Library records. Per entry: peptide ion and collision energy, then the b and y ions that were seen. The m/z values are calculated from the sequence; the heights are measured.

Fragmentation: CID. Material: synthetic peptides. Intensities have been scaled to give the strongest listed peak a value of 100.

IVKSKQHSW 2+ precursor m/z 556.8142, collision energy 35
* 205.10:13 = y1
* 213.16:13 = b2
* 292.13:20 = y2
* 411.25:20 = b7 2+
* 428.29:20 = b4
* 429.19:20 = y3
* 450.74:100 = y7 2+
* 454.77:93 = b8 2+
* 500.27:33 = y8 2+
* 684.44:13 = b6
* 685.34:20 = y5
* 772.37:47 = y6
* 821.50:20 = b7
* 900.47:40 = y7
* 908.53:13 = b8

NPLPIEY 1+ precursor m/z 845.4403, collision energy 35
* 311.12:4 = y2
* 325.19:13 = b3
* 422.24:2 = b4
* 424.21:1 = y3
* 521.26:100 = y4
* 535.32:9 = b5
* 634.34:34 = y5
* 664.37:31 = b6
* 731.40:14 = y6

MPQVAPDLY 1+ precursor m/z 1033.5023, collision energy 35
* 357.16:6 = b3
* 456.23:17 = b4
* 507.24:35 = y4
* 527.26:100 = b5
* 578.28:30 = y5
* 624.32:6 = b6
* 677.35:5 = y6
* 739.34:16 = b7
* 805.41:6 = y7
* 852.43:78 = b8
* 902.46:7 = y8

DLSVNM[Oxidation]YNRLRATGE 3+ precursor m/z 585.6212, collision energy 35
* 205.08:1 = y2
* 229.12:10 = b2
* 316.15:3 = b3
* 458.75:1 = y8 2+
* 540.28:2 = y9 2+
* 613.80:2 = y10 2+
* 670.82:41 = y11 2+
* 689.85:2 = b11 2+
* 720.36:29 = y12 2+
* 725.37:2 = b12 2+
* 763.87:100 = y13 2+
* 775.89:10 = b13 2+
* 804.40:8 = b14 2+

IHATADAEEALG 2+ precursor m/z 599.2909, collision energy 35
* 189.12:2 = y2
* 389.20:1 = y4
* 469.71:8 = b9 2+
* 494.27:7 = b5
* 505.23:62 = b10 2+
* 518.25:2 = y5
* 561.77:100 = b11 2+
* 609.30:2 = b6
* 680.34:2 = b7
* 809.38:3 = b8
* 938.42:5 = b9
* 1009.46:36 = b10

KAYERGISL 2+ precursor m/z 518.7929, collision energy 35
* 200.14:4 = b2
* 219.13:14 = y2
* 353.19:1 = b6 2+
* 363.20:2 = b3
* 389.24:1 = y4
* 409.73:25 = b7 2+
* 419.23:2 = y7 2+
* 453.25:26 = b8 2+
* 492.25:4 = b4
* 545.34:13 = y5
* 648.35:4 = b5
* 674.38:15 = y6
* 705.37:1 = b6
* 818.45:13 = b7
* 837.45:70 = y7
* 905.48:1 = b8
* 908.48:100 = y8

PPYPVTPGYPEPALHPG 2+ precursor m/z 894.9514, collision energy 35
* 310.15:2 = y3
* 358.18:3 = b3
* 554.30:3 = b5
* 591.32:9 = y6
* 618.31:3 = y12 2+
* 655.34:6 = b6
* 716.37:1 = y14 2+
* 720.37:1 = y7
* 752.40:2 = b7
* 797.90:6 = y15 2+
* 809.42:100 = b8
* 817.42:13 = y8
* 846.43:6 = y16 2+
* 857.44:5 = b16 2+
* 972.48:16 = b9
* 980.48:3 = y9
* 1037.51:1 = y10
* 1134.56:12 = y11
* 1198.58:25 = b11
* 1235.61:3 = y12
* 1366.67:5 = b13
* 1431.73:6 = y14
* 1479.75:36 = b14
* 1616.81:3 = b15

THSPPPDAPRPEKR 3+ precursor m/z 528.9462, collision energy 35
* 175.12:3 = y1
* 239.11:21 = b2
* 303.21:11 = y2
* 309.16:3 = b6 2+
* 326.15:12 = b3
* 427.25:43 = y7 2+
* 450.71:2 = b9 2+
* 520.25:2 = b5
* 581.82:3 = y10 2+
* 630.35:100 = y11 2+
* 641.81:8 = b12 2+
* 673.86:94 = y12 2+
* 705.86:3 = b13 2+
* 732.33:7 = b7
* 853.50:2 = y7

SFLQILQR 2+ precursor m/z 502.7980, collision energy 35
* 175.12:36 = y1
* 235.11:59 = b2
* 303.18:68 = y2
* 329.21:2 = y5 2+
* 348.19:42 = b3
* 385.75:100 = y6 2+
* 416.26:79 = y3
* 459.28:11 = y7 2+
* 476.25:31 = b4
* 529.35:70 = y4
* 589.33:41 = b5
* 657.40:88 = y5
* 702.42:38 = b6
* 770.49:82 = y6
* 830.48:25 = b7

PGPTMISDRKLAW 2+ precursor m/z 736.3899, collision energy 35
* 276.13:3 = y2
* 353.18:4 = b4
* 389.22:1 = y3
* 478.24:2 = b9 2+
* 484.22:16 = b5
* 494.78:1 = y8 2+
* 517.31:5 = y4
* 542.28:16 = b10 2+
* 560.30:4 = y9 2+
* 597.31:16 = b6
* 598.83:53 = b11 2+
* 610.83:3 = y10 2+
* 634.34:100 = b12 2+
* 659.35:83 = y11 2+
* 673.41:54 = y5
* 684.34:4 = b7
* 687.86:41 = y12 2+
* 788.44:14 = y6
* 799.37:42 = b8
* 875.47:65 = y7
* 955.47:7 = b9
* 988.56:56 = y8
* 1083.56:13 = b10
* 1119.60:20 = y9
* 1196.65:6 = b11
* 1220.65:6 = y10
* 1267.68:2 = b12
* 1317.70:3 = y11
* 1374.72:3 = y12